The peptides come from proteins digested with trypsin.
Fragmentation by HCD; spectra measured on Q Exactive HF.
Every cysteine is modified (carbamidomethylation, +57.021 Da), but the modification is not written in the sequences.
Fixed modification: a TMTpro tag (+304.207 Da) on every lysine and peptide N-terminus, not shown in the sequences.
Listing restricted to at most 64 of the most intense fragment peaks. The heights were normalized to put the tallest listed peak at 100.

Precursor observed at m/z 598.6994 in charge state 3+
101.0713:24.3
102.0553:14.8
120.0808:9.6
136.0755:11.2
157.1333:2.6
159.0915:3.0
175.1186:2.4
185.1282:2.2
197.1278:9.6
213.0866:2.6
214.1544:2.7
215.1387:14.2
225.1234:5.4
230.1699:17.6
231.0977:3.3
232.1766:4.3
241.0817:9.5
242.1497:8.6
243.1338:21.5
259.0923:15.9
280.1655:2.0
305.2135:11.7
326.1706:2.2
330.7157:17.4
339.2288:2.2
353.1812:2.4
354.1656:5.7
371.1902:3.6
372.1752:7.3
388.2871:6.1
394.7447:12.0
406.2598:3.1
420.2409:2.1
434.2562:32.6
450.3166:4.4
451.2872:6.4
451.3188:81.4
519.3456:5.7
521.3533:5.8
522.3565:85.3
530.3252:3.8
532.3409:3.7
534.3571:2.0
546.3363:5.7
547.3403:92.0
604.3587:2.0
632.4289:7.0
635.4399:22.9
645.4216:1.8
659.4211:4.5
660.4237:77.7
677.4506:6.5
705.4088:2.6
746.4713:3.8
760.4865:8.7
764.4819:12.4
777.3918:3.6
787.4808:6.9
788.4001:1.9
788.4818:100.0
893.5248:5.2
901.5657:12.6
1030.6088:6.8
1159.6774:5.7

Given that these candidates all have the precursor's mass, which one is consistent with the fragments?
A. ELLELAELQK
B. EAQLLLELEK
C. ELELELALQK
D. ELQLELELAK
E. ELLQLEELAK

Answer: E, ELLQLEELAK. Matches among the b and y ions: 4 for A, 2 for B, 3 for C, 8 for D and 11 for E.

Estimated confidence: 99%
Ions assigned: 101.0713 imm Q, 102.0553 imm E, 157.1333 int(LA-CO), 185.1282 int(LA), 214.1544 int(LQ-CO), 215.1387 int(LE-CO), 225.1234 int(LE-H2O), 231.0977 int(EE-CO), 241.0817 int(EE-H2O), 242.1497 int(LQ), 243.1338 int(LE), 259.0923 int(EE), 305.2135 whole tag, 353.1812 int(QLE-H2O), 354.1656 int(LEE-H2O), 371.1902 int(QLE), 372.1752 int(LEE), 406.2598 a1, 434.2562 b1, 451.3188 y1, 519.3456 a2, 522.3565 y2, 547.3403 b2, 632.4289 a3, 635.4399 y3, 660.4237 b3, 746.4713 y4-H2O, 760.4865 a4, 764.4819 y4, 788.4818 b4, 893.5248 y5, 901.5657 b5, 1030.6088 b6